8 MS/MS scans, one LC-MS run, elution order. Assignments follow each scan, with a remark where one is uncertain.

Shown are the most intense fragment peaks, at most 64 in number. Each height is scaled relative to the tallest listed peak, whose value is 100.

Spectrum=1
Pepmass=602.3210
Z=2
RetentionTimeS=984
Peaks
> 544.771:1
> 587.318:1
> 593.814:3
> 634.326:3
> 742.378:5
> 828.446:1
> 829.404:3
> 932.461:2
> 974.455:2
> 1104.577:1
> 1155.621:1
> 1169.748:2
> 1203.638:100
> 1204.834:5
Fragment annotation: 634.326 (y6+); 1104.577 (y10+); 742.378 (b7+); 829.404 (b8+); 974.455 (y9-NH3+); 593.814 (prec-NH3++); 1203.638 (prec+)
Peptide candidates:
#1 VLSNRGDSLSR 0.90
Chemical formula: C48H86N18O18
Share of listed intensity explained: 90%
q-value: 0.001
From protein: Cdc42-interacting protein 4 (TRIP10, Q15642)
Protein's organism: Homo sapiens

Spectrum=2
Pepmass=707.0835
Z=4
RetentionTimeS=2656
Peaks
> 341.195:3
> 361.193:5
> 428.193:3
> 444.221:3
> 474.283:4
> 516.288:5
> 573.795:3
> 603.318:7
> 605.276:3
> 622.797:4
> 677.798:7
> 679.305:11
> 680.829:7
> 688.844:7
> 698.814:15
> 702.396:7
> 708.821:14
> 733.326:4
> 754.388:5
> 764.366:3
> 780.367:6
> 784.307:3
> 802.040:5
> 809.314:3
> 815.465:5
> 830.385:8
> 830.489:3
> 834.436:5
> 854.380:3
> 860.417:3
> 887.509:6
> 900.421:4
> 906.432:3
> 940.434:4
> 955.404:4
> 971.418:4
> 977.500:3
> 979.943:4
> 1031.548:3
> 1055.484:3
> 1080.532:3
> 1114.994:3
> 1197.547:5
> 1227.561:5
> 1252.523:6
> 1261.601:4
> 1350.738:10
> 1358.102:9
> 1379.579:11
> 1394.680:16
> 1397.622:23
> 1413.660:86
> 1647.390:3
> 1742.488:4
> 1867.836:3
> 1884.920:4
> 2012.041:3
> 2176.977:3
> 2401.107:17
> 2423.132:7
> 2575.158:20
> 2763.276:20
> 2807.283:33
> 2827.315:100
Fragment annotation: 361.193 (y2+); 474.283 (y3+); 603.318 (y4+); 702.396 (y5+); 830.489 (y6+); 887.509 (y7+); 1031.548 (y9+); 516.288 (y9++); 573.795 (y10++); 1261.601 (y11+); 2401.107 (y21+); 2575.158 (y23+); 733.326 (b13++); 622.797 (y11-NH3++)
Peptide candidates:
#1 LHSSPQM[Oxidation]AAQHNM[Oxidation]VDDGSGKVEIWR 0.99
Chemical formula: C118H185N37O40S2
Share of listed intensity explained: 15%
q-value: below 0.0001
From protein: Scinderin (SCIN, Q9Y6U3)
Protein's organism: Homo sapiens

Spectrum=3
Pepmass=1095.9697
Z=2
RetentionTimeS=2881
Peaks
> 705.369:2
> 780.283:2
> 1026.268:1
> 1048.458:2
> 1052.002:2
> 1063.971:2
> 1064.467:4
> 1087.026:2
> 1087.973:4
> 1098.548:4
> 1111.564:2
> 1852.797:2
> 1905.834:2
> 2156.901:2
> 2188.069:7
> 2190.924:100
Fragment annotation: 705.369 (y6+); 780.283 (b6+); 1063.971 (prec-CH4SO++); 1064.467 (prec-CH4SO++ isotope)
Peptide candidates:
#1 M[Oxidation]QM[Oxidation]LEDEDDLAYAETEKK 0.60

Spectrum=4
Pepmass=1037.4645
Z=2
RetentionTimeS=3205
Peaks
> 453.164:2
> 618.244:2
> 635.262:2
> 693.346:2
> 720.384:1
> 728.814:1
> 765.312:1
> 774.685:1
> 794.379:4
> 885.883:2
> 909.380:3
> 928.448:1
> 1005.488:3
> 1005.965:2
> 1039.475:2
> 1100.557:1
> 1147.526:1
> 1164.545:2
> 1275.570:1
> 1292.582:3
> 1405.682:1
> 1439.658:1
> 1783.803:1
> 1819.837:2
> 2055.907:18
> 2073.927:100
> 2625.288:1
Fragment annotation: 693.346 (y6+); 794.379 (y7+); 1164.545 (y10+); 1292.582 (y11+); 1439.658 (y12+); 635.262 (b5+); 1147.526 (y10-NH3+); 1275.570 (y11-NH3+); 618.244 (b5-NH3+); 765.312 (b6-NH3+); 2073.927 (prec+)
Peptide candidates:
#1 QETEFFQQNQTGNIM[Oxidation]SR 0.90
Chemical formula: C86H132N26O32S
Share of listed intensity explained: 74%
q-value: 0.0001
From protein: Antigen peptide transporter 1 (TAP1, Q03518)
Protein's organism: Homo sapiens

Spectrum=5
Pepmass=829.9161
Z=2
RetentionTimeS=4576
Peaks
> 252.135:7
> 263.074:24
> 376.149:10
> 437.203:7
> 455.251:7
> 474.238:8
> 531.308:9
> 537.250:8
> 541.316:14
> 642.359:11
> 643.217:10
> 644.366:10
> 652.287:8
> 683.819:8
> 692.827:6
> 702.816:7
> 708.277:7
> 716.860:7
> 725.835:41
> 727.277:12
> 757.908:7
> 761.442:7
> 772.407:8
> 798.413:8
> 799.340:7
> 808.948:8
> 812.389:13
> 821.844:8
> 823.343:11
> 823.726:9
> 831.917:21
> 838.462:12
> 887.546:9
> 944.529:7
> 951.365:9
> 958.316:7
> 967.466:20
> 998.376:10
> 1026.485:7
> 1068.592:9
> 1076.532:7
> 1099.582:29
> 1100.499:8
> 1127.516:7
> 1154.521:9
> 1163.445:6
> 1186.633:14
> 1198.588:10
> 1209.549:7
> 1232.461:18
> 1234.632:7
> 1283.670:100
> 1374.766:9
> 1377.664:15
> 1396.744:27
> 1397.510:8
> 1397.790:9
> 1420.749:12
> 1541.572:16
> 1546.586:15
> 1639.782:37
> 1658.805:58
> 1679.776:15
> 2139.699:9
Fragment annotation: 531.308 (y5+); 1099.582 (y10+); 1186.633 (y11+); 1283.670 (y12+); 1396.744 (y13+); 772.407 (y14++); 263.074 (b2+); 376.149 (b3+); 1658.805 (prec+)
Peptide candidates:
#1 DM[Oxidation]LPSPEQTLSPLSK 0.90
Chemical formula: C71H119N17O26S
Share of listed intensity explained: 32%
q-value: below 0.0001
From protein: Cordon-bleu protein-like 1 (COBLL1, Q53SF7)
Protein's organism: Homo sapiens

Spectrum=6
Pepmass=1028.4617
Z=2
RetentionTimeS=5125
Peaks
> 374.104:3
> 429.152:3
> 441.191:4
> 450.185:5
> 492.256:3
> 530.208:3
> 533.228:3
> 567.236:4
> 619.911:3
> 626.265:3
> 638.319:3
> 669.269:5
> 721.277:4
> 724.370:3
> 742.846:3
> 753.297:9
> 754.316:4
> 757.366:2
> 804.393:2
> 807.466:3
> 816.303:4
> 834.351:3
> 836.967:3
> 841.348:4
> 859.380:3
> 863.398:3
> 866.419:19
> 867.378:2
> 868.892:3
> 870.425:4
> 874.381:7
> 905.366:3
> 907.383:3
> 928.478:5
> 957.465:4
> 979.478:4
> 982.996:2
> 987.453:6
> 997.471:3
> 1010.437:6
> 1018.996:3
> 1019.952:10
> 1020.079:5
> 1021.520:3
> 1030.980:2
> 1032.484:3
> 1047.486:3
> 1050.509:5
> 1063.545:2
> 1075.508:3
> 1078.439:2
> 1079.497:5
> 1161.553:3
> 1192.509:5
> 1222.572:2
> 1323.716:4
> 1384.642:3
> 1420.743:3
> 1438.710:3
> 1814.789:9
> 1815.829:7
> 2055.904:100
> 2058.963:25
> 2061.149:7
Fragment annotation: 567.236 (y5+); 753.297 (y7+); 979.478 (y9+); 1050.509 (y10+); 1222.572 (y12+); 907.383 (y18++); 834.351 (b8+); 1032.484 (y10-H2O+); 841.348 (y16-H2O++); 669.269 (b7-H2O+); 1019.952 (prec-NH3++)
Peptide candidates:
#1 ELGGESNFGDALLDAGESM[Oxidation]K 0.90
Chemical formula: C85H134N22O35S
Share of listed intensity explained: 14%
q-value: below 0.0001
From protein: Endophilin-A2 (SH3GL1, Q99961)
Protein's organism: Homo sapiens

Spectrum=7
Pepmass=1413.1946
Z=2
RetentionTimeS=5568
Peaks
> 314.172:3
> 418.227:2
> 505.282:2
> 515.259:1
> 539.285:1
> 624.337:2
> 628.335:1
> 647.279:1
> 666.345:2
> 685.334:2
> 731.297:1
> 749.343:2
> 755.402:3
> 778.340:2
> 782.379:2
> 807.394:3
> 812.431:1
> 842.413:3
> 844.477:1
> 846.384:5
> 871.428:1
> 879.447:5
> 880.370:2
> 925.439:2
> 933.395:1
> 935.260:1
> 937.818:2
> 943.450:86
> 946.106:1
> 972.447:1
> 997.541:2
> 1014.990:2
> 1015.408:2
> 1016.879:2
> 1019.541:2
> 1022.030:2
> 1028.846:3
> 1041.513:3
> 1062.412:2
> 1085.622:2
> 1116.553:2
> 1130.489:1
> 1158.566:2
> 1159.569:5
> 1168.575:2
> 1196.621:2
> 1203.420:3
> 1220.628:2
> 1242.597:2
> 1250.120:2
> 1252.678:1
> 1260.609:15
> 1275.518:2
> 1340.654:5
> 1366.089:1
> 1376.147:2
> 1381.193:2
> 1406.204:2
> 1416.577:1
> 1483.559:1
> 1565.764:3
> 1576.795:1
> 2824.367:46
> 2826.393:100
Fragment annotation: 418.227 (y4+); 749.343 (y7+); 846.384 (y8+); 943.450 (y9+); 1252.678 (y12+); 1565.764 (y15+); 755.402 (b7+); 842.413 (b8+); 1159.569 (b11+); 1260.609 (b12+); 879.447 (y9-CH4SO+); 925.439 (y9-H2O+); 972.447 (b9-NH3+); 1242.597 (b12-H2O+); 1340.654 (b13-NH3+); 1381.193 (prec-CH4SO++); 314.172 (int EAL)
Peptide candidates:
#1 EAEALLQSM[Oxidation]GLTPESPIVPPPM[Oxidation]SPSSK 0.90
Chemical formula: C122H201N29O43S2
Share of listed intensity explained: 39%
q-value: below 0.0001
From protein: Isoform 2B of Cytoplasmic dynein 1 intermediate chain 2 (DYNC1I2, Q13409-2)
Protein's organism: Homo sapiens

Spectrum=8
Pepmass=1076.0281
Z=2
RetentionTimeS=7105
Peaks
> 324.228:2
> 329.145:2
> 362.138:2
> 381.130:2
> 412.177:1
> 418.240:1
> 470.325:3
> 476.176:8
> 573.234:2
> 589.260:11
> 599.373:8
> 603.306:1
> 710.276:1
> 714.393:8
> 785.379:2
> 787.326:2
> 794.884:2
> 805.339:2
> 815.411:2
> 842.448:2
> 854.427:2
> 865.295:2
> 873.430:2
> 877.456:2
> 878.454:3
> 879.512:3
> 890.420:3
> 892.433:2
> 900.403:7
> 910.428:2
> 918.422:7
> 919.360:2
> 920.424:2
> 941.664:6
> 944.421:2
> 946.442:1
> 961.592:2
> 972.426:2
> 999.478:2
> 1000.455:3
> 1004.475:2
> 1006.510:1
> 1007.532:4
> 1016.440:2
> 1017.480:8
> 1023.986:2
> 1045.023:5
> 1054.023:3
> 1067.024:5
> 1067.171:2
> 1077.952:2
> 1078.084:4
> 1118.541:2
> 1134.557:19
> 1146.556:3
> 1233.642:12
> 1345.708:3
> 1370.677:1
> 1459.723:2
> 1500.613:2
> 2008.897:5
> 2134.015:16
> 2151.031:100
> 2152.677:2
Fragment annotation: 470.325 (y4+); 599.373 (y5+); 714.393 (y6+); 877.456 (y7+); 1006.510 (y8+); 1134.557 (y9+); 1233.642 (y10+); 329.145 (b3+); 476.176 (b4+); 589.260 (b5+); 805.339 (b7+); 918.422 (b8+); 1017.480 (b9+); 412.177 (b4-CH4SO+); 787.326 (b7-H2O+); 900.403 (b8-H2O+); 999.478 (b9-H2O+); 1000.455 (b9-NH3+); 890.420 (a8+); 1067.024 (prec-H2O++); 2151.031 (prec+); 324.228 (int PIL); 362.138 (int VDM[Oxidation])
Peptide candidates:
#1 NVDM[Oxidation]LSELVQEYDEPILK 0.99
Chemical formula: C94H151N21O34S
Share of listed intensity explained: 67%
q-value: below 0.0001
From protein: Nucleosome assembly protein 1-like 4 (NAP1L4, Q99733)
Protein's organism: Homo sapiens

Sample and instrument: Origin (species): Homo sapiens. Conditions of this sample: material: esophageal biopsy. Enzyme used for proteolysis: trypsin. The spectra were recorded on timsTOF Pro 2.